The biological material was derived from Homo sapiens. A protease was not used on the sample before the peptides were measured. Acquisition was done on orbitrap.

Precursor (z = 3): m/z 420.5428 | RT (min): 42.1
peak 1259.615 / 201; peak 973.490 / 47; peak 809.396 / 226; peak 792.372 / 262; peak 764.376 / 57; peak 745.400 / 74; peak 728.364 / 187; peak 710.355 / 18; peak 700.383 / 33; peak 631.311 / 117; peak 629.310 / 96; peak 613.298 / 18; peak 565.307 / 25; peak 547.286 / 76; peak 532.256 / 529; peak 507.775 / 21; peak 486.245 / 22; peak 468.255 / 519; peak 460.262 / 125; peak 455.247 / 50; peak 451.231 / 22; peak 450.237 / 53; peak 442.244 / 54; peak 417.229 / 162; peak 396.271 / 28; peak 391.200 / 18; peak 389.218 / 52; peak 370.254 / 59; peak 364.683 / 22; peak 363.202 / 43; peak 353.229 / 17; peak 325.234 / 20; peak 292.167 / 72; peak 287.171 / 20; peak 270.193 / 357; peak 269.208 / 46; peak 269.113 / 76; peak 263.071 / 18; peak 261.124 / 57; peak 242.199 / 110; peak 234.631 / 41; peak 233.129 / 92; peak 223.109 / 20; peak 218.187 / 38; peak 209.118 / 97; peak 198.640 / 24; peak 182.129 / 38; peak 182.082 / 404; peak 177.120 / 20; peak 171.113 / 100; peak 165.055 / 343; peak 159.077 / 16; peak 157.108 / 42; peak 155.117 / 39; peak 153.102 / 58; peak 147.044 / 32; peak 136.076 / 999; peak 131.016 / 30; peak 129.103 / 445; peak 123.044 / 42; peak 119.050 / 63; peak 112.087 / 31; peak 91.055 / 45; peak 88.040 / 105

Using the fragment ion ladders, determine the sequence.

Neutral mass 1258.607 Da (precursor m/z 420.5428, 3+).

y series, reading in from the C-terminus, initial value water plus a proton (19.018):
y1 182.082: +163.064 = Y
y2 269.113: +87.031 = S
y 631.311: +362.198 = a gap (residues unknown)
y 728.364: +97.053 = P
From: last y ion; to: whole peptide (MH+); difference: 531.25 = a gap (residues unknown)

Beginning at a proton (1.007), read the b ions from the N-terminus:
b2 270.193: +269.186 = possibly L/I + R (order not shown)
b3 417.229: +147.036 = M(+15.99)
b4 532.256: +115.027 = D
b5 629.310: +97.054 = P
b6 792.372: +163.062 = Y

The complement of y 269.113 lies 199.14 from b 792.372: possibly A + K (order not shown)

Together the steps give <269.186>M[+15.9949]DPY<199.14>SY, with each open stretch written as its mass.

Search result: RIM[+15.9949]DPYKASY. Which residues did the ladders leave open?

269.186: RI, 269.185 by calculation
199.14: KA, 199.132 by calculation
Its calculated mass is 1258.602 Da, and the precursor gives 1258.607.

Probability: 0.99
Labelled peaks: y1 = 182.082, y2 = 269.113, y5 = 631.311, y6 = 728.364, y6^2 = 364.683, b2 = 270.193, b3 = 417.229, b3^2 = 209.118, b4 = 532.256, b5 = 629.310, b6 = 792.372, y4-H2O = 450.237, y5-H2O = 613.298, y6-H2O = 710.355, b3-CH4SO = 353.229, b4-CH4SO = 468.255, b5-CH4SO = 565.307, b8-H2O = 973.490, a2 = 242.199, a6 = 764.376, prec = 1259.615, int. AS = 159.077, int. PY-CO = 233.129, int. PY = 261.124, int. M[+15.9949]D = 263.071, int. KAS = 287.171, int. YK = 292.167, int. YKA = 363.202, int. PYK = 389.218, int. PYKAS = 547.286, D immonium = 88.040, R-NH3 immonium = 112.087, Y immonium = 136.076